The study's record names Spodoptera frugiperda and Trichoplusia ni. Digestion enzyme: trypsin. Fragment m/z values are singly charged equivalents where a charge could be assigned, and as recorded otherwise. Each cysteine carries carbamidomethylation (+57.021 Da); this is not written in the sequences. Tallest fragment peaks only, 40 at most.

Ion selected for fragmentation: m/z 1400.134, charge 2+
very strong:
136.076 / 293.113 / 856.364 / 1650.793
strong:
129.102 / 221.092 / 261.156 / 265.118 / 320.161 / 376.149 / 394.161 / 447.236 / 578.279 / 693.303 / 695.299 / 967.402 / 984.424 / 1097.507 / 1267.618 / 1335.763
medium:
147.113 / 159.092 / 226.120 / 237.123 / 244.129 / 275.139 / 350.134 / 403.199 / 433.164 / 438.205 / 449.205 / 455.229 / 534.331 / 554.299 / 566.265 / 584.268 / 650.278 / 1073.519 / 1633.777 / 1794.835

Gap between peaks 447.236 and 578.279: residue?
Difference 131.043, in line with methionine (M) (residue mass 131.040).

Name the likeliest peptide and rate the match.
YGVYETYEGSPASQGILQYDMWNK
Estimated probability: 0.98

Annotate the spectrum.
mz,ion
129.102,y1-H2O
136.076,immonium Y
147.113,y1
159.092,immonium W
221.092,b2
237.123,internal TY-CO
244.129,y2-NH3
261.156,y2
265.118,internal TY
293.113,internal YE
320.161,b3
350.134,internal YEG
376.149,internal YET-H2O
394.161,internal YET
447.236,y3
449.205,internal GVYE
578.279,y4
693.303,y5
695.299,b6-H2O
856.364,y6
967.402,y7-NH3
984.424,y7
1097.507,y8
1267.618,y10
1633.777,y14-NH3
1650.793,y14
1794.835,y16

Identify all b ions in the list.
b2 and b3.

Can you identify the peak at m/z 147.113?
mz=147.113; ion=y1; description=the last residue (K), charge 1+

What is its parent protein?
Ribonucleoside-diphosphate reductase (LOC118281586, A0A9R0DJZ0, Spodoptera frugiperda), residues 556 to 579; the same sequence is also encoded elsewhere (other genes: 1).

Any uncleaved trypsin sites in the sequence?
It has none.